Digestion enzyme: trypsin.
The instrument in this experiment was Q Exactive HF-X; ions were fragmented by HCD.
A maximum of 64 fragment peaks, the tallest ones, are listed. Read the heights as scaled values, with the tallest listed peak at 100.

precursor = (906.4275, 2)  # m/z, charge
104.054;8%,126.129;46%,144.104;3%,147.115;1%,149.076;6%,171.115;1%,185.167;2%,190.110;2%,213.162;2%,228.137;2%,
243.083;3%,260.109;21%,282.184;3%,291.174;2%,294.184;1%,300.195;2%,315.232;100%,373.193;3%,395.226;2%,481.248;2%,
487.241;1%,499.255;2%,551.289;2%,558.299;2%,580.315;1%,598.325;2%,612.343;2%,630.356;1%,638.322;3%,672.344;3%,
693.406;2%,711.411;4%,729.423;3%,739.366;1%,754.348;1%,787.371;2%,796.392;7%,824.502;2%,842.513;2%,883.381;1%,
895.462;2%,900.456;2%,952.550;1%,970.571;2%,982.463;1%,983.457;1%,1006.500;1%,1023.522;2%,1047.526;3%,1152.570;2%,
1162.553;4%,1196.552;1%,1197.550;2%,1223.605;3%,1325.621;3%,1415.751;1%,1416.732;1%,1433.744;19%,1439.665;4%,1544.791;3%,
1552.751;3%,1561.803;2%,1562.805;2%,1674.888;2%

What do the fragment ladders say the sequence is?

With a charge of 2+, the precursor at m/z 906.4275 amounts to 1810.840 Da as a neutral molecule.

y-ion series, C-terminus onward, starting at 19.018 (water plus a proton):
y1 147.115: +128.097 = K
y2 294.184: +147.069 = F
y4 558.299: +264.115 = maybe T + Y; order not shown
y5 672.344: +114.045 = N
y6 787.371: +115.027 = D
y7 900.456: +113.085 = L/I
y8 1047.526: +147.070 = F
y9 1162.553: +115.027 = D
y10 1325.621: +163.068 = Y
y11 1439.665: +114.044 = N
y12 1552.751: +113.086 = L/I
From the last y ion up to MH+: 259.10 = maybe C + R, or M + Q; order not shown

The b series goes from the N-terminus, and its starting value is a proton (1.007):
b2 260.109: +259.102 = maybe C + R, or M + Q; order not shown
b3 373.193: +113.084 = L/I
b4 487.241: +114.048 = N

So far the sequence reads (259.102 Da)LNYDFLDN(264.115 Da)FK, with masses in place of the unread parts. L is written for L/I.

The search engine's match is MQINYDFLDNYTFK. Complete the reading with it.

MQ weighs 259.099, for the gap of 259.102.
YT weighs 264.111, for the gap of 264.115.
Calculated mass 1810.824 Da; observed 1810.840 Da.

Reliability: 99%
Matched peaks:
ion	m/z
imm. M	104.054
y1	147.115
b2-NH3	243.083
b2	260.109
y2	294.184
b3	373.193
b4	487.241
y4	558.299
y5	672.344
y6	787.371
y7	900.456
y8	1047.526
y9	1162.553
y10	1325.621
y11	1439.665
y12	1552.751